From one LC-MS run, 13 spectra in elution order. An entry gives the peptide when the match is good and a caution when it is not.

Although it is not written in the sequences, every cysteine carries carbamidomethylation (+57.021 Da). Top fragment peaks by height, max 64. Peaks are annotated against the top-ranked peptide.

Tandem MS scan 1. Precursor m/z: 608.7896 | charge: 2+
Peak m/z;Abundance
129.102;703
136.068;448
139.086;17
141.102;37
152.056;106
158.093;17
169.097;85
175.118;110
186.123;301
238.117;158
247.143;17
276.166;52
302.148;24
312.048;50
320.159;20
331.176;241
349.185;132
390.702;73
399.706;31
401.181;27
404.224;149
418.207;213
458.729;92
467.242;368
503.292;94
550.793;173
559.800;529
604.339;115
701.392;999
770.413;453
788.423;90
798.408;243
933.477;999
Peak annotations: 175.118 (y1+ +R), 276.166 (y2+ +T), 404.224 (y3+ +Q), 503.292 (y4+ +V), 604.339 (y5+ +T), 701.392 (y6+ +P), 186.123 (b2+ +GK), 349.185 (b3+ +Y), 158.093 (y1-NH3+), 770.413 (y7-H3PO4+), 933.477 (y8-H3PO4+), 467.242 (y8-H3PO4++), 169.097 (b2-NH3+), 331.176 (b3-H2O+), 418.207 (b4-H3PO4+), 559.800 (prec-H3PO4++)
Proposed sequence: GKYS[Phospho]PTVQTR
Confidence: 99%

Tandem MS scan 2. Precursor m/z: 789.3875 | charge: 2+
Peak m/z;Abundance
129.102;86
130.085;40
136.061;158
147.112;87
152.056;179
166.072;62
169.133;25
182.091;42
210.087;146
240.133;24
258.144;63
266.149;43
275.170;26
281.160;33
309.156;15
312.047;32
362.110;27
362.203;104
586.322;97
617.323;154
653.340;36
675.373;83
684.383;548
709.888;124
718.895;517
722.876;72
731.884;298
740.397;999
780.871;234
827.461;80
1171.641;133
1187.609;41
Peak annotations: no assignments
Proposed sequence: unknown

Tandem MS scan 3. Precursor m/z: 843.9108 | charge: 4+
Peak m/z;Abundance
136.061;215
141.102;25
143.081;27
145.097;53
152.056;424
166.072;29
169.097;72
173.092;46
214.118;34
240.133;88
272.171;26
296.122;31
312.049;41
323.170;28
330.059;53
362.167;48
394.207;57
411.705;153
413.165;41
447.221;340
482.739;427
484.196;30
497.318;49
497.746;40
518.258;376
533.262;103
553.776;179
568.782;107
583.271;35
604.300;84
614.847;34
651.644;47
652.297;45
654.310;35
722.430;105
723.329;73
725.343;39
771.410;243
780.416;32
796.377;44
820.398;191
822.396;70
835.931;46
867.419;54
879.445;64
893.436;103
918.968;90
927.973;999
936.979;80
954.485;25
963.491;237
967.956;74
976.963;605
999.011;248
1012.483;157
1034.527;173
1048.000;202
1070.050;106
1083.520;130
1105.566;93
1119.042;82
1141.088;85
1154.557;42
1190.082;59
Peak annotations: 272.171 (y2+ +PR), 497.318 (y4+ +PK), 722.430 (y6+ +PQ), 820.398 (y14++), 976.963 (y17++ +PSE), 651.644 (y17+++), 1012.483 (y18++ +A), 1048.000 (y19++ +A), 1083.520 (y20++ +A), 1119.042 (y21++ +A), 1154.557 (y22++ +A), 1190.082 (y23++ +A), 173.092 (b2+ +TA), 614.847 (y11-H3PO4++), 771.410 (y14-H3PO4++), 835.931 (y15-H3PO4++), 879.445 (y16-H3PO4++), 927.973 (y17-H3PO4++), 967.956 (y17-H2O++), 963.491 (y18-H3PO4++), 999.011 (y19-H3PO4++), 1034.527 (y20-H3PO4++), 1070.050 (y21-H3PO4++), 1105.566 (y22-H3PO4++), 1141.088 (y23-H3PO4++), 323.170 (b4-H2O+), 394.207 (b5-H2O+), 145.097 (a2+), 141.102 (AP-CO internal), 143.081 (AA internal), 169.097 (AP internal), 214.118 (AAA internal), 240.133 (APA internal), 413.165 (PAED internal), 583.271 (PAEDAV internal)
Proposed sequence: TAPAAPAEDAVAAAAAAPSEPSEPSRPS[Phospho]PQPKPR
Confidence: 65%
Lower-ranked matches: TAPAAPAEDAVAAAAAAPSEPSEPS[Phospho]RPSPQPKPR [15%]; TAPAAPAEDAVAAAAAAPSEPS[Phospho]EPSRPSPQPKPR [10%]
Localization is not certain.

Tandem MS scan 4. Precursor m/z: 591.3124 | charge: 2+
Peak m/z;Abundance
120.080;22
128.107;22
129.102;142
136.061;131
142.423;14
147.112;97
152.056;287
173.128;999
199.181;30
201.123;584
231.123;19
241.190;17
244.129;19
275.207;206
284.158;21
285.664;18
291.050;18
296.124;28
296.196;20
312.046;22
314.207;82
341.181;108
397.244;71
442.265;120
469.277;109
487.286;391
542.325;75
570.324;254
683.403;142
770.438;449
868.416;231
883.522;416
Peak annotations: 147.112 (y1+ +K), 275.207 (y2+ +K), 487.286 (y4+ +PD), 868.416 (y7+ +SLT[Phospho]), 201.123 (b2+ +SL), 314.207 (b3+ +L), 129.102 (y1-H2O+), 469.277 (y4-H2O+), 570.324 (y5-H3PO4+), 285.664 (y5-H3PO4++), 683.403 (y6-H3PO4+), 770.438 (y7-H3PO4+), 883.522 (y8-H3PO4+), 442.265 (y8-H3PO4++), 296.196 (b3-H2O+), 173.128 (a2+), 542.325 (prec-H3PO4++), 244.129 (DK internal), 341.181 (PDK internal)
Proposed sequence: SLLSLT[Phospho]PDKK
Confidence: 99%

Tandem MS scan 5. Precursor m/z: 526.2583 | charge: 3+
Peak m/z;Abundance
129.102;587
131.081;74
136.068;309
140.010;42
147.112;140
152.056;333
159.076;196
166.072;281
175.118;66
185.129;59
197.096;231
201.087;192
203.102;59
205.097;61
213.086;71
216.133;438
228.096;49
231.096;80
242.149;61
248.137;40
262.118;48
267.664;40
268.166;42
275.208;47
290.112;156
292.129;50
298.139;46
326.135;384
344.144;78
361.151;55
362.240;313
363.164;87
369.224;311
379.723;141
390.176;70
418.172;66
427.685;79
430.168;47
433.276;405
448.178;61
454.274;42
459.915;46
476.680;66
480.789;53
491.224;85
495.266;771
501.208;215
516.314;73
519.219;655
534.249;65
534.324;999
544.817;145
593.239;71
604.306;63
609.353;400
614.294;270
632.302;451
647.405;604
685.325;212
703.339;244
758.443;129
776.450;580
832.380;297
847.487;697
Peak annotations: no assignments
Proposed sequence: no peptide assigned

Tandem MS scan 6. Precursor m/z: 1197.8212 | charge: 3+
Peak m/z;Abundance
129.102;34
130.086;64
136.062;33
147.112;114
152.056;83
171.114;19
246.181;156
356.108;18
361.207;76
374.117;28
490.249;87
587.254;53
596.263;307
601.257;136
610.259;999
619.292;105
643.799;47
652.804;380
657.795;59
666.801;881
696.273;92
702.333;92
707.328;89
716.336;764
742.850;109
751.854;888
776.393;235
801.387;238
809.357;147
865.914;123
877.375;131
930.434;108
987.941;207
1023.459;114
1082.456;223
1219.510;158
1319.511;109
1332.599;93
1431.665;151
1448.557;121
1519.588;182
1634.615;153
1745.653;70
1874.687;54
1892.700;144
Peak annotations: no assignments
Proposed sequence: unknown

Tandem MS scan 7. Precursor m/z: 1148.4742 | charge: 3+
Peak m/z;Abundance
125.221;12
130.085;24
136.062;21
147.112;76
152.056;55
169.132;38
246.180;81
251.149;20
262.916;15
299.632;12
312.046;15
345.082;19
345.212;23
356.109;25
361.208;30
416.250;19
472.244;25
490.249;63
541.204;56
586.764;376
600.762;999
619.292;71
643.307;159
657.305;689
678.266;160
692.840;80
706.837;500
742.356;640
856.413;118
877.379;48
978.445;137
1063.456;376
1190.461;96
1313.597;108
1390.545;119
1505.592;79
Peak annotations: no assignments
Proposed sequence: unassigned

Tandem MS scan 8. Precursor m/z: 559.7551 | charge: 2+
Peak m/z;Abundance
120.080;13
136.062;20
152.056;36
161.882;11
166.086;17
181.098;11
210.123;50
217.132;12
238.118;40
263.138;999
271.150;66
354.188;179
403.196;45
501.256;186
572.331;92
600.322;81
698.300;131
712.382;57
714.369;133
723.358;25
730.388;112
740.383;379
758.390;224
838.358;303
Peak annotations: no assignments
Proposed sequence: no peptide assigned

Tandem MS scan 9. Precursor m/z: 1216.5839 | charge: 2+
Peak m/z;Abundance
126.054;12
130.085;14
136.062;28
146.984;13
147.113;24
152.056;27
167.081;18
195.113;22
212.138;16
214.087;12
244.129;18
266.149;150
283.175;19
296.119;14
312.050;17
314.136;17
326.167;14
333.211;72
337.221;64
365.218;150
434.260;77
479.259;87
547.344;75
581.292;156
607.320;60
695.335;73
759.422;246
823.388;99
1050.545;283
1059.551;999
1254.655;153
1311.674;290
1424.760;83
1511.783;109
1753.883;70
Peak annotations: 147.113 (y1+ +K), 333.211 (y3+ +SV), 434.260 (y4+ +T), 547.344 (y5+ +L), 759.422 (y7+ +PD), 314.136 (b3+ +TDP), 581.292 (b6+ +PAV), 695.335 (b7+ +N), 823.388 (b9+ +GA), 130.085 (y1-NH3+), 1254.655 (y12-H3PO4+), 1311.674 (y13-H3PO4+), 1424.760 (y14-H3PO4+), 1511.783 (y15-H3PO4+), 1753.883 (y18-H3PO4+), 1059.551 (y22-H3PO4++), 195.113 (PP internal), 266.149 (PPA internal), 365.218 (PPAV internal), 479.259 (PPAVN internal)
Proposed sequence: TDPPAVNGASLGPSIS[Phospho]EPDLTSVK
Confidence: 55%
Lower-ranked matches: TDPPAVNGASLGPS[Phospho]ISEPDLTSVK [40%]
Localization is not certain.

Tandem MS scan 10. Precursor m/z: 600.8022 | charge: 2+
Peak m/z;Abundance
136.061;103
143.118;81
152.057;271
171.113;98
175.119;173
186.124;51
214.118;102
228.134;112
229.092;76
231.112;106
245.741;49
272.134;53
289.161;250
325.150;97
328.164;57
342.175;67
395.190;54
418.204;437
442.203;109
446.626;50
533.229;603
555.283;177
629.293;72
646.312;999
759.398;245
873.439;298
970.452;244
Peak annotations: no assignments
Proposed sequence: no confident match

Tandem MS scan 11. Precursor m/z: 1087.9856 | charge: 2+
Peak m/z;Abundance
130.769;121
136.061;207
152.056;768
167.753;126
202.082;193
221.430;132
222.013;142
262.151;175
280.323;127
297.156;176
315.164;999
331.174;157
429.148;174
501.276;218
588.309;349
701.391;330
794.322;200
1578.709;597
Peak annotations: 262.151 (y2+ +SR), 429.148 (y3+ +S[Phospho]), 202.082 (b2+ +NS), 315.164 (b3+ +L), 331.174 (y3-H3PO4+), 501.276 (y5-H3PO4+), 588.309 (y6-H3PO4+), 701.391 (y7-H3PO4+), 1578.709 (y16-H3PO4+), 297.156 (b3-H2O+)
Proposed sequence: NSLLAGGDDDTMSVISGIS[Phospho]SR
Confidence: 75%
Lower-ranked matches: NSLLAGGDDDTMSVISGISS[Phospho]R [15%]
Localization is not certain.

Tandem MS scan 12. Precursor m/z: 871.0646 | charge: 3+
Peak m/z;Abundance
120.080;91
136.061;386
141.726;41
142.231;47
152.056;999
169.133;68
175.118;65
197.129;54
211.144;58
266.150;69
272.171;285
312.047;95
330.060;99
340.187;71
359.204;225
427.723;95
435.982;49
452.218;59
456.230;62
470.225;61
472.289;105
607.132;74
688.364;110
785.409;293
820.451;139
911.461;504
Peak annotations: 175.118 (y1+ +R), 272.171 (y2+ +P), 359.204 (y3+ +S), 472.289 (y4+ +L), 688.364 (y6+ +SE), 785.409 (y7+ +P), 427.723 (y8-H3PO4++), 911.461 (y9-H3PO4+), 456.230 (y9-H3PO4++), 169.133 (PV-CO internal), 197.129 (PV internal), 211.144 (PL internal), 340.187 (PLE internal), 120.080 (F immonium)
Proposed sequence: EGDPVSLSTPLETEFGS[Phospho]PSELSPR
Confidence: 90%

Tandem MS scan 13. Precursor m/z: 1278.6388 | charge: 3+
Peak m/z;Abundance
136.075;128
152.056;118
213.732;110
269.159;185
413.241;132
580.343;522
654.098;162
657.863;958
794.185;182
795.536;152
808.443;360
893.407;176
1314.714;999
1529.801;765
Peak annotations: 269.159 (y2+ +HL), 580.343 (y5+ +PLT), 808.443 (y7+ +PM), 1314.714 (y13+), 657.863 (y13++), 1529.801 (b13+), 413.241 (GELL internal), 136.075 (Y immonium)
Proposed sequence: LQGELLPTYTHYLPPGS[Phospho]PTPYNPPLAGAPMPLTHL
Confidence: 35%
Lower-ranked matches: LQGELLPTYTHYLPPGSPT[Phospho]PYNPPLAGAPMPLTHL [25%]
Localization is not certain.

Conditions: The sample was obtained from Homo sapiens. Sample conditions: material: cancer cell line. The proteins underwent trypsin digestion. The measurements were made on Q Exactive Plus.